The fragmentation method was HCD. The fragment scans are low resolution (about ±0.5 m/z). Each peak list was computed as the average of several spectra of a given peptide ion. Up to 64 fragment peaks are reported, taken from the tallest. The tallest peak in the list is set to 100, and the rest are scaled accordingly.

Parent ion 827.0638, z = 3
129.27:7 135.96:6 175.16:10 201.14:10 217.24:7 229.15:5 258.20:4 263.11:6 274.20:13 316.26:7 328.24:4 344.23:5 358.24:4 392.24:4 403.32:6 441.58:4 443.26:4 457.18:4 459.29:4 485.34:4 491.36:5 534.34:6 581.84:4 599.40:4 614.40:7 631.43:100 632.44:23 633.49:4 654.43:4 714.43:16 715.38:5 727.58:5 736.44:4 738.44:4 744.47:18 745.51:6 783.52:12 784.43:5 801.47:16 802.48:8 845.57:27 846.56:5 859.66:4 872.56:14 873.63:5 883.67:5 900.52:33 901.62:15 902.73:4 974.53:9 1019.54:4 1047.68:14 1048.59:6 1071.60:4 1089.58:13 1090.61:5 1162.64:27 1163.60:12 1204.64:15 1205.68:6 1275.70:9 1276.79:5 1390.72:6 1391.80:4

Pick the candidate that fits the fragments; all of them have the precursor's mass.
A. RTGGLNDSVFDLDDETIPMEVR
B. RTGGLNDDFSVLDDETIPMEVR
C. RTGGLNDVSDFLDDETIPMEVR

A.

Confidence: very strong, 99%
Fragment ions: 129.27: a1, 175.16: y1, 258.20: b2, 274.20: y2, 316.26: y5^2, 344.23: a4, 403.32: y3, 485.34: b5, 534.34: y4, 581.84: b11^2, 599.40: b6, 614.40: y5-NH3, 631.43: y5, 632.44: y5 iso1, 714.43: b7, 715.38: b7 iso1, 744.47: y6, 745.51: y6 iso1, 783.52: b8-H2O, 801.47: b8, 802.48: b8 iso1, 845.57: y7, 846.56: y7 iso1, 872.56: a9, 883.67: y15^2, 900.52: b9, 901.62: b9 iso1, 974.53: y8, 1047.68: b10, 1048.59: b10 iso1, 1071.60: y9-H2O, 1089.58: y9, 1090.61: y9 iso1, 1162.64: b11, 1163.60: b11 iso1, 1204.64: y10, 1205.68: y10 iso1, 1275.70: b12, 1276.79: b12 iso1, 1390.72: b13, 1391.80: b13 iso1